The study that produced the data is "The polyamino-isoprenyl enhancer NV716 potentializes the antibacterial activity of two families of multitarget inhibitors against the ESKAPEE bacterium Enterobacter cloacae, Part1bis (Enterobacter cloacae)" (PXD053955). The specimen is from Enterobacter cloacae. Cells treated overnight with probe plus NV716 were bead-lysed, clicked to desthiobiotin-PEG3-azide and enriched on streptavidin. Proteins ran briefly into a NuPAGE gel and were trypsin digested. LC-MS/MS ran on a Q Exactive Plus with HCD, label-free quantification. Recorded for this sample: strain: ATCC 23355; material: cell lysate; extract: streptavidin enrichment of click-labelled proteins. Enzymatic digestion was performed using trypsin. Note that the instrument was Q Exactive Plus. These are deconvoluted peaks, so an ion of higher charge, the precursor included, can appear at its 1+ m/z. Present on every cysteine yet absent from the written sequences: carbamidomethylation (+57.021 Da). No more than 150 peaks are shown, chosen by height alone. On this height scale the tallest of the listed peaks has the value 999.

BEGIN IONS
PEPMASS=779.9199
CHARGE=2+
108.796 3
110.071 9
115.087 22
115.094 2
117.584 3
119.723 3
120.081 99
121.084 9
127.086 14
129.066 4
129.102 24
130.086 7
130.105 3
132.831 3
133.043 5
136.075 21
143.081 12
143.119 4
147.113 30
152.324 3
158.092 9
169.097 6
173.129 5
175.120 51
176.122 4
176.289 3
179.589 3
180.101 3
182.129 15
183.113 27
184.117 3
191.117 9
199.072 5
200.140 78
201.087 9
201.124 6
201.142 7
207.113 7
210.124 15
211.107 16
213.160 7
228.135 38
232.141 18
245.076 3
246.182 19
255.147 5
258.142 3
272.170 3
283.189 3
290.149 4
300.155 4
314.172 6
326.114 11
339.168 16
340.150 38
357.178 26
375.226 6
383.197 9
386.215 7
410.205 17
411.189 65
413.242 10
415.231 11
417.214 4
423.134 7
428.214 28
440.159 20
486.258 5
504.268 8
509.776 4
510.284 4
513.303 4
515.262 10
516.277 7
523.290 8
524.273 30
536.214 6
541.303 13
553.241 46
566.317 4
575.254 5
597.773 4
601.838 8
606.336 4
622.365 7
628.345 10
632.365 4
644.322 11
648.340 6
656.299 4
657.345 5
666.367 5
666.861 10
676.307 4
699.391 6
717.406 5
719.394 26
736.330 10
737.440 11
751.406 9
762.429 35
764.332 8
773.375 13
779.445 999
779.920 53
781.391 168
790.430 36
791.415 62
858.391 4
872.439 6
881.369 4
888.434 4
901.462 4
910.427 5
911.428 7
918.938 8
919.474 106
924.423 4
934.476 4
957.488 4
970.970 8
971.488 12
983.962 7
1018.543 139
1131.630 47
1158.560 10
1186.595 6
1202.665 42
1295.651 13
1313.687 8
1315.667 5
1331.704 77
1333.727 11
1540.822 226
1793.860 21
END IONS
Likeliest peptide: QVEALVEASKEEVK (prob. 99%)
Modifications: none
Calculated mass: 1557.8250 Da
Error: +0.2 ppm
Cleavages seen: 12 of 13
Identified fragments:
  129.102 y1-18
  130.086 y1-17
  130.105 y1-18+i
  147.113 y1
  200.140 a2
  201.087 EA internal
  201.142 a2+i
  210.124 b2-18
  211.107 b2-17
  213.160 LV internal
  228.135 b2
  246.182 y2
  300.155 VEA internal
  314.172 EAL internal
  339.168 b3-18
  340.150 b3-17
  357.178 b3
  375.226 y3
  410.205 b4-18
  411.189 b4-17
  413.242 VEAL internal
  428.214 b4
  486.258 y4-18
  504.268 y4
  509.776 y9(2+)
  513.303 a5
  523.290 b5-18
  524.273 b5-17
  541.303 b5
  566.317 y10(2+)
  601.838 y11(2+)
  632.365 y5
  719.394 y6
  751.406 b7-18
  779.920 parent(2+)
  790.430 y7
  901.462 y8-18
  919.474 y8
  1018.543 y9
  1131.630 y10
  1202.665 y11
  1295.651 b12-18
  1313.687 y12-18
  1331.704 y12